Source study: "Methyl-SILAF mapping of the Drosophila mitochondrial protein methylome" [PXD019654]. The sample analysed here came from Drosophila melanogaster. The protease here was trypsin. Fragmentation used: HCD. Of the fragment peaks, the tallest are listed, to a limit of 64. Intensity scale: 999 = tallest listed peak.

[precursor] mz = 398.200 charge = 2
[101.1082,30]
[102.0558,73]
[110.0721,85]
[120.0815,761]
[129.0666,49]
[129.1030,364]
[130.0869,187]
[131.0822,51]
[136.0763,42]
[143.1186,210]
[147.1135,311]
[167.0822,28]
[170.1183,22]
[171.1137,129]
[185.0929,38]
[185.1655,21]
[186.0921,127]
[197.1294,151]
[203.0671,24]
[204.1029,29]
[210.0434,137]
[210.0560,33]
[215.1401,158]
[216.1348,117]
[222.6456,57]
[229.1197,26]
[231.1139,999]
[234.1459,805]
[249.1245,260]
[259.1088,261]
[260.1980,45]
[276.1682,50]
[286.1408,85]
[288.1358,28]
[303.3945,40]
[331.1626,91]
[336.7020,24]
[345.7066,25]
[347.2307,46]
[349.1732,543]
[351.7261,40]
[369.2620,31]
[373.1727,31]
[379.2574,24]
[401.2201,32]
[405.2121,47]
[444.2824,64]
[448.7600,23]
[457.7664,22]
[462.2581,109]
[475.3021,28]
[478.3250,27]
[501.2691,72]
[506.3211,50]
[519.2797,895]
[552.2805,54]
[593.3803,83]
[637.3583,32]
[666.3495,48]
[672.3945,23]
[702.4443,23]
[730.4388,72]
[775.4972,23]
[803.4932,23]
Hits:
* EFGLDSK [99%]
Molecular formula: C35H54N8O13
Calculated monoisotopic mass: 794.3810 Da
Matched intensity: 64%
Bonds covered: 6 of 6
Protein match: fumarate hydratase (Fum1, Q8SXM1)
Species: Drosophila melanogaster
Order not shown by the fragments: none
Assigned peaks:
[101.1082,30] <imm. K>
[102.0558,73] <a1>
[110.0721,85] <none>
[120.0815,761] <imm. F>
[129.0666,49] <none>
[129.1030,364] <y1-H2O>
[130.0869,187] <y1-NH3>
[131.0822,51] <none>
[136.0763,42] <none>
[143.1186,210] <int(GL-CO)>
[147.1135,311] <y1>
[167.0822,28] <none>
[170.1183,22] <none>
[171.1137,129] <int(GL)>
[185.0929,38] <none>
[185.1655,21] <none>
[186.0921,127] <none>
[197.1294,151] <none>
[203.0671,24] <int(DS)>
[204.1029,29] <none>
[210.0434,137] <none>
[210.0560,33] <none>
[215.1401,158] <none>
[216.1348,117] <y2-H2O>
[222.6456,57] <none>
[229.1197,26] <int(LD)>
[231.1139,999] <none>
[234.1459,805] <y2>
[249.1245,260] <a2>
[259.1088,261] <b2-H2O>
[260.1980,45] <none>
[276.1682,50] <none>
[286.1408,85] <int(GLD)>
[288.1358,28] <none>
[303.3945,40] <none>
[331.1626,91] <y3-H2O>
[336.7020,24] <none>
[345.7066,25] <none>
[347.2307,46] <none>
[349.1732,543] <y3>
[351.7261,40] <none>
[369.2620,31] <none>
[373.1727,31] <int(GLDS)>
[379.2574,24] <none>
[401.2201,32] <none>
[405.2121,47] <none>
[444.2824,64] <none>
[448.7600,23] <none>
[457.7664,22] <none>
[462.2581,109] <y4>
[475.3021,28] <none>
[478.3250,27] <none>
[501.2691,72] <y5-H2O>
[506.3211,50] <none>
[519.2797,895] <y5>
[552.2805,54] <none>
[593.3803,83] <none>
[637.3583,32] <none>
[666.3495,48] <y6>
[672.3945,23] <none>
[702.4443,23] <none>
[730.4388,72] <none>
[775.4972,23] <none>
[803.4932,23] <none>